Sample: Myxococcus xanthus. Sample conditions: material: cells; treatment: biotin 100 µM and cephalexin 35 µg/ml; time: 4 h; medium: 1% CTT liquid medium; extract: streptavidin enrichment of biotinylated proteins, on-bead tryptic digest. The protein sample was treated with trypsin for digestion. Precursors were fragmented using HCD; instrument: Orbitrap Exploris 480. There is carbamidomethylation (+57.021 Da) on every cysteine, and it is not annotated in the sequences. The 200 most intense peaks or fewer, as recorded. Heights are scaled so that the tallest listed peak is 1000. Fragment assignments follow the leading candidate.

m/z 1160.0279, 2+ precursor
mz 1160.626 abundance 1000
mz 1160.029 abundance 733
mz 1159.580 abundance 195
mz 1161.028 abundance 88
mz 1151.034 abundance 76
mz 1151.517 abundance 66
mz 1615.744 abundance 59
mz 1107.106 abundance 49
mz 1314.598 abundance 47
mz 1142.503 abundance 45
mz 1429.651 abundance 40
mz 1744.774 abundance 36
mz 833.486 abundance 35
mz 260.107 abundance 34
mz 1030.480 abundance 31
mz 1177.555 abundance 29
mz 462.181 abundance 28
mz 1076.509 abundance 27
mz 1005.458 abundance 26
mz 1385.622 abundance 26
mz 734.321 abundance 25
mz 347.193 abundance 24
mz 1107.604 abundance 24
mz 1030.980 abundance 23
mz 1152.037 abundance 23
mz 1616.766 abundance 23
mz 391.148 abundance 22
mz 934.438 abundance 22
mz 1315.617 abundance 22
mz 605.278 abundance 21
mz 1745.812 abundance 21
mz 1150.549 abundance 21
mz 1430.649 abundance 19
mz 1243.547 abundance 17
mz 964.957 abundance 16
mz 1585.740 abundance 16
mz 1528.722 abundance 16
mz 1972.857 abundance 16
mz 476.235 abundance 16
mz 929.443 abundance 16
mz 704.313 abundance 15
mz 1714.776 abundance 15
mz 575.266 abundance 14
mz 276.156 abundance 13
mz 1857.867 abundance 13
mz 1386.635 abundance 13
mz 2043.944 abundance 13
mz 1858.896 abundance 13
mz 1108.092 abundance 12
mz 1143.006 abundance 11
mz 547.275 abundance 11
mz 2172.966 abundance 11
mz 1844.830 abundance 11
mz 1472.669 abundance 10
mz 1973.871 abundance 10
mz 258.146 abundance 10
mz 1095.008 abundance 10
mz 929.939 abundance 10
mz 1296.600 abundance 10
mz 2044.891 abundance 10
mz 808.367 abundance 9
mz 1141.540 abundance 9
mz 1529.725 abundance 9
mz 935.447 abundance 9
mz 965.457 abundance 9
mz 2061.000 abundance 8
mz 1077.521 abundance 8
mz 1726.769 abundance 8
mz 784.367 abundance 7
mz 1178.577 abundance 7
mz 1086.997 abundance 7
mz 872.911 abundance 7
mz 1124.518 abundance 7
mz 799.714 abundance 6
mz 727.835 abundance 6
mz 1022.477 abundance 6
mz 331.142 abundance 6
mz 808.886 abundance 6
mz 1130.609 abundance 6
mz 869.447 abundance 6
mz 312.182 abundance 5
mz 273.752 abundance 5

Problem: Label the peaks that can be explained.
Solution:
ion	m/z
y2 +EK	276.156
y3 +A	347.193
y4 +E	476.235
y5 +E	605.278
y6 +E	734.321
y8 +SI	934.438
y9 +A	1005.458
y10 +A	1076.509
y11 +T	1177.555
y13 +DH	1429.651
y14 +V	1528.722
y15 +S	1615.744
y15++	808.367
y16 +E	1744.774
y16++	872.911
y17 +L	1857.867
y17++	929.443
y18++ +A	964.957
y19++ +M	1030.480
b2 +MQ	260.107
b3 +M	391.148
b4 +A	462.181
b5 +L	575.266
b6 +E	704.313
b10	1142.503
b11 +T	1243.547
b12 +A	1314.598
b13 +A	1385.622
b14 +S	1472.669
b15 +I	1585.740
b16 +E	1714.776
b18 +EE	1972.857
b20 +AE	2172.966
y2-H2O	258.146
y12-H2O	1296.600
y16-H2O	1726.769
b14-H2O++	727.835
b15-H2O++	784.367
a5	547.275
parent-H2O++	1151.034
parent-NH3++	1151.517
parent++	1160.029
int. QMA	331.142
y17++ M+1	929.939
y8 M+1	935.447
y18++ M+1	965.457
y19++ M+1	1030.980
y10 M+1	1077.521
b13 M+1	1386.635
y13 M+1	1430.649
y14 M+1	1529.725
b18 M+1	1973.871

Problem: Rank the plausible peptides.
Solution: MQMALESVDHTAASIEEEAEK (high)

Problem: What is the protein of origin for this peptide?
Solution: PspA/IM30 family protein (BHS09_28545, A0AAE6KUN0), residues 184 to 204 (shared; other genes: 1).

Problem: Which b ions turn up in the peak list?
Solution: b2, b3, b4, b5, b6, b10, b11, b12, b13, b14, b15, b16, b18 and b20.

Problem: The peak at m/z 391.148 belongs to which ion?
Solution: The annotation at m/z 391.148 is b3, which stands for the first 3 residues (MQM), charge 1+.

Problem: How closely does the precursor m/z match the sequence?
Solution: The expected m/z is 1160.0276, making the error +0.3 ppm.